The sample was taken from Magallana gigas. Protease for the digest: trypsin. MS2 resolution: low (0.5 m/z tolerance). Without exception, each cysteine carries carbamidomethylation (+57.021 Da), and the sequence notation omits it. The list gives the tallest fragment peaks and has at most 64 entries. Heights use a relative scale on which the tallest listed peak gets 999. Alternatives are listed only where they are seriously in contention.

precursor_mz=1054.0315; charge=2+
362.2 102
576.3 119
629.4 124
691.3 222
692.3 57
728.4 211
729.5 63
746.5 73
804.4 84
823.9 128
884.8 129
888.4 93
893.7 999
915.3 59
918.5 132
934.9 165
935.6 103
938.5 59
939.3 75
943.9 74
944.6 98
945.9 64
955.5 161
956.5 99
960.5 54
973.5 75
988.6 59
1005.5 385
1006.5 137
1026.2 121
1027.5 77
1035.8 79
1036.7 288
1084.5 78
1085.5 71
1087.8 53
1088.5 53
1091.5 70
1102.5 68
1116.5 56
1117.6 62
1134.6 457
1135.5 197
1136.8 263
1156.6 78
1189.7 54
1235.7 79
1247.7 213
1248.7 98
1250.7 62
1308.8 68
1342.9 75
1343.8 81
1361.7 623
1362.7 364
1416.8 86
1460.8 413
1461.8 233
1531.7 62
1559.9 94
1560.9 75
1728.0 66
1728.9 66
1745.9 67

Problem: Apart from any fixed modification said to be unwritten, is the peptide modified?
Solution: None to report.

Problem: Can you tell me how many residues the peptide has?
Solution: A total of 19 residues.

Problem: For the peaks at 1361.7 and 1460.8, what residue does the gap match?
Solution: Taking the difference yields 99.1, in agreement with valine (V), residue mass 99.1.

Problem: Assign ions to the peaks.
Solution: 362.2 y3 +SQK; 576.3 y5 +TL; 691.3 y6 +D; 804.4 y7 +I; 918.5 y8 +N; 1005.5 y9 +S; 1134.6 y10 +E; 1247.7 y11 +L; 1361.7 y12 +N; 1460.8 y13 +V; 1559.9 y14 +V; 893.7 y16^2 +PE; 943.9 y17^2 +T; 746.5 b7; 973.5 b9 +NL; 1102.5 b10 +E; 1189.7 b11 +S; 1416.8 b13 +NI; 1531.7 b14 +D; 1745.9 b16 +TL; 988.6 y9-NH3; 1116.5 y10-H2O; 1117.6 y10-NH3; 1343.8 y12-H2O; 629.4 b6-H2O; 728.4 b7-H2O; 955.5 b9-H2O; 1084.5 b10-H2O; 1728.0 b16-H2O; 692.3 y6+i; 729.5 b7-H2O+i; 1006.5 y9+i; 1135.5 y10+i; 1248.7 y11+i; 1362.7 y12+i; 1461.8 y13+i; 1560.9 y14+i

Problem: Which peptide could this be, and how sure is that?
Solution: YGTPEVVNLESNIDTLSQK
Assignment confidence: 0.99

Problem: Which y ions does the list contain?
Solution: y3, y5, y6, y7, y8, y9, y10, y11, y12, y13, y14, y16 and y17.

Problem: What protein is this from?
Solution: Small ribosomal subunit protein mS23 (CGI_10003034, K1PSU9), residues 77 to 95; it is shared, with other genes numbering 2.